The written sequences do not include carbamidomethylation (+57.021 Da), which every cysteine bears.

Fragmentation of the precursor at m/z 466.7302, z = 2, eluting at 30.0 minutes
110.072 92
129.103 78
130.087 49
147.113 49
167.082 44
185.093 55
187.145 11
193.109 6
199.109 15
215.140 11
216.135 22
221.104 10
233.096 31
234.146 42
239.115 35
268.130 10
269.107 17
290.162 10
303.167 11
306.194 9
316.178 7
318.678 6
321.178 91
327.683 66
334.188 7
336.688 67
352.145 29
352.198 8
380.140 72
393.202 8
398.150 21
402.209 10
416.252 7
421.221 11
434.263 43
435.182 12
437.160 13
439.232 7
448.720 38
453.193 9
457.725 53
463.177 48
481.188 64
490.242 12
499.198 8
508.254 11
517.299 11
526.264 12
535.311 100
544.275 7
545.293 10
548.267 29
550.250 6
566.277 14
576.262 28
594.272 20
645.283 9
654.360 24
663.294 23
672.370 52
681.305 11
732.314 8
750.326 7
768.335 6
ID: EMHTISSK [confident, 99%]
Calculated mass: 931.4433 Da
Share of listed intensity explained: 71%
Protein match: POZ-, AT hook-, and zinc finger-containing protein 1 (PATZ1, Q9HBE1)
Residues: 105-112
Protein's organism: Homo sapiens
Measured neutral mass: 931.446 Da
Order taken from the database: none
Interpreted peaks:
m/z 147.113: y1
m/z 234.146: y2
m/z 321.178: y3
m/z 434.263: y4
m/z 535.311: y5
m/z 672.370: y6
m/z 336.688: y6^2
m/z 402.209: y7^2
m/z 398.150: b3
m/z 499.198: b4
m/z 129.103: y1-18
m/z 130.087: y1-17
m/z 216.135: y2-18
m/z 303.167: y3-18
m/z 416.252: y4-18
m/z 517.299: y5-18
m/z 654.360: y6-18
m/z 327.683: y6-18^2
m/z 393.202: y7-18^2
m/z 380.140: b3-18
m/z 481.188: b4-18
m/z 594.272: b5-18
m/z 681.305: b6-18
m/z 768.335: b7-18
m/z 233.096: a2
m/z 457.725: parent-18^2
m/z 187.145: int. TI-28
m/z 215.140: int. TI
m/z 221.104: int. HT-18
m/z 239.115: int. HT
m/z 269.107: int. MH
m/z 334.188: int. HTI-18
m/z 352.198: int. HTI
m/z 439.232: int. HTIS
m/z 110.072: imm H

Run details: Organism(s): Homo sapiens. Fragmentation was done with HCD.